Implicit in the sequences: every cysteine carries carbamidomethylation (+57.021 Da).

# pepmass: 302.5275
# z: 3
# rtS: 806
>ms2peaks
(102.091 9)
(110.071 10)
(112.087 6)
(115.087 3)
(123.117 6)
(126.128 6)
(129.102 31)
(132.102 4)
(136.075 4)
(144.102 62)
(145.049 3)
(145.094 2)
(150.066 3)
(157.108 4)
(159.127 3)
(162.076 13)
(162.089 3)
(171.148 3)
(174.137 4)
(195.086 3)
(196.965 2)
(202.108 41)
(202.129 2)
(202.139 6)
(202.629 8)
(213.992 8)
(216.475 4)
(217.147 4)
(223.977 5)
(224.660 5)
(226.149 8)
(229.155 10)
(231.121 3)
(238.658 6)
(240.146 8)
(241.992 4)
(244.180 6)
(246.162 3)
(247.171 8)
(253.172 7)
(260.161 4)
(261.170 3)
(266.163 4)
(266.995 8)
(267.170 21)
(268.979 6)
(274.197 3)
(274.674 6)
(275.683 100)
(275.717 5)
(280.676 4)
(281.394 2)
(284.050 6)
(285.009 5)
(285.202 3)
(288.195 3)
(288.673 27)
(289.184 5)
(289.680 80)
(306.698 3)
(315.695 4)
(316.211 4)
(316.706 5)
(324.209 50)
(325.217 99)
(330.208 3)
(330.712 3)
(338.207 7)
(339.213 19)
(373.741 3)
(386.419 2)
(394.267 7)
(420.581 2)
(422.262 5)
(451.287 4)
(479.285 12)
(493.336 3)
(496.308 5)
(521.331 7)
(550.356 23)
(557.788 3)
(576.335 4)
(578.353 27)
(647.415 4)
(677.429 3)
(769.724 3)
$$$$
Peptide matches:
  RKHGVVPL (confident)
Modified residues: none; Explained intensity: 25%; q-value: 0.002; Source protein: Large ribosomal subunit protein eL21 (RPL21, P46778); Location: 20-27; Protein's organism: Homo sapiens; Stretches of unproven order: R1-K2
Marked peaks:
y1: 132.10
y2: 229.16
b2: 285.20
b3: 422.26
b4: 479.29
b4++: 240.15
b5: 578.35
b5++: 289.68
b6++: 339.21
b3-H2O++: 202.63
b5-H2O++: 280.68
b6-H2O++: 330.21
a3: 394.27
a4: 451.29
a5: 550.36
imm H: 110.07
imm R-NH3: 112.09

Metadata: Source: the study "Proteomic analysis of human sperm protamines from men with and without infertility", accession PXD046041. Source organism: Homo sapiens. Sample details: material: sperm; extract: acid-extracted protamines, gel bands of protamine 1 and 2. The peptides result from digestion with chymotrypsin. Instrument = Orbitrap Fusion Lumos.